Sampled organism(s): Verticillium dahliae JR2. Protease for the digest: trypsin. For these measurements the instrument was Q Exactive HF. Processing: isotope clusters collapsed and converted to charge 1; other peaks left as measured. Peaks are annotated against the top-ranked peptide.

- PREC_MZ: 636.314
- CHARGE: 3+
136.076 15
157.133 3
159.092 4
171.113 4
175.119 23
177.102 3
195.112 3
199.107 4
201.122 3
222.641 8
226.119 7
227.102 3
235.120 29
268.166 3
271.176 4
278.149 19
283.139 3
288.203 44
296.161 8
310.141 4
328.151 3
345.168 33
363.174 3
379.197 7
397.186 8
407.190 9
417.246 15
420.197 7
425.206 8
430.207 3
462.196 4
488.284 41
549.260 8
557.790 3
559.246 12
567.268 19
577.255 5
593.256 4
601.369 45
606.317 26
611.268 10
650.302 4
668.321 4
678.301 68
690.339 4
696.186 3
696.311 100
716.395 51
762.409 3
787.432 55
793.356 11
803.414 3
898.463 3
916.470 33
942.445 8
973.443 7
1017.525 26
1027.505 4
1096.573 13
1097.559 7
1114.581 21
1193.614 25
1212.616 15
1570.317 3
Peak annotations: 696.311 b6, 678.301 b6-18, 787.432 y7, 716.395 y6, 601.369 y5, 288.203 y2, 488.284 y4, 916.470 y8, 345.168 b3-18, 235.120 b2, 606.317 y11^2, 1017.525 y9, 1193.614 y11-18, 175.119 y1, 1114.581 y10, 278.149 internal PPT-18, 567.268 b5, 417.246 y3, 1096.573 y10-18, 793.356 b7, 611.268 internal PPTEAD, 296.161 internal PPT, 425.206 internal EPPT, 397.186 b7^2, 549.260 b5-18, 226.119 internal PQ, 973.443 b9-18, 1097.559 y10-17, 420.197 b4, 271.176 y2-17, 668.321 a6, 462.196 internal QGFE, 171.113 internal PT-28, 310.141 internal PTE-18, 199.107 internal PT, 898.463 y8-18, 557.790 y10^2, 283.139 internal PQG, 195.112 internal PP, 363.174 b3, 430.207 internal PQGF, 227.102 internal EP, 328.151 internal PTE
Match: HPQGFEPPTEADLAELR [very strong, 99%]
Molecular formula: C84H127N23O28; Theoretical neutral mass: 1905.9221 Da; Share of listed intensity explained: 87%; Bond coverage: 15 of 16; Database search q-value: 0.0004; Observed mass: 1905.920 Da; Residues whose order the peaks leave open: H1-P2